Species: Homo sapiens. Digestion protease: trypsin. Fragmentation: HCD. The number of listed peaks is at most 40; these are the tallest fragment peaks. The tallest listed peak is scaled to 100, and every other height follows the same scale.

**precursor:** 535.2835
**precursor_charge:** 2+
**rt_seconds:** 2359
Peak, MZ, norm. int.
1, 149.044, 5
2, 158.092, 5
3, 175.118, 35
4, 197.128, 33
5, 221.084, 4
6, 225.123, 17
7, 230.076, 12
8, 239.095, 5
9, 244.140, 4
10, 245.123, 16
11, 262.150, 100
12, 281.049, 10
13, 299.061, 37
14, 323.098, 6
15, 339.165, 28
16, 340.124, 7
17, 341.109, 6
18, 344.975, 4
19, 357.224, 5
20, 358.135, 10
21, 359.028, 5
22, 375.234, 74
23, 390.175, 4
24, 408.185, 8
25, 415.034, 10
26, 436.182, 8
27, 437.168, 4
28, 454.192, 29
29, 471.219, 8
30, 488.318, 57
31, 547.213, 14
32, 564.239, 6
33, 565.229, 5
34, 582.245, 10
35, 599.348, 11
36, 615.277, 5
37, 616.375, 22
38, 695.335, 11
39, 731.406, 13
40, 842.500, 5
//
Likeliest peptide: (-17.03)-QLNDQLISR
Confidence in the match: very high, 99%
Molecular formula: C45H76N14O16 | Monoisotopic mass: 1068.5564 Da | Mass error: -3.7 ppm | Intensity explained: 79% | Backbone bonds with an ion: 7 of 8 | Residues the ladder does not order: Q1-L2
Annotation:
175.118: y1
262.150: y2
375.234: y3
488.318: y4
616.375: y5
731.406: y6
225.123: b2
339.165: b3
454.192: b4
582.245: b5
695.335: b6
158.092: y1-NH3
244.140: y2-H2O
245.123: y2-NH3
357.224: y3-H2O
599.348: y5-NH3
436.182: b4-H2O
437.168: b4-NH3
564.239: b5-H2O
565.229: b5-NH3
197.128: a2
230.076: internal-ND
358.135: internal-NDQ
471.219: internal-LNDQ